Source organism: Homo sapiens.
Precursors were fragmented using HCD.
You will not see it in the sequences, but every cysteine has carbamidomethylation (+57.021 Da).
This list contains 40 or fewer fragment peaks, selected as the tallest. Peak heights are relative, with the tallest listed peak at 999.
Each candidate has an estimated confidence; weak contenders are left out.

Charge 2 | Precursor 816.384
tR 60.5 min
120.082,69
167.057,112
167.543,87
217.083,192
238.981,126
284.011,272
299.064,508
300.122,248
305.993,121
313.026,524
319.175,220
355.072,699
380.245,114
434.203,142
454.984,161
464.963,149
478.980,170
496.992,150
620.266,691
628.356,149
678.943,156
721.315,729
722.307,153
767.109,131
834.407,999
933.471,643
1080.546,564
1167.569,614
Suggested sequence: SETFSFVLTGEDGSR - very high, 99%
Matched intensity: 57%
Order not fixed by the main ion series: S1-E2, T3-F4, G10-E11, G13-R15
Fragment assignments: Imm-F (120.08), b2 (217.08), b3-H2O (300.12), y3 (319.18), y4 (434.20), y6 (620.27), y7 (721.32), y8 (834.41), y9 (933.47), y10 (1080.55), y11 (1167.57)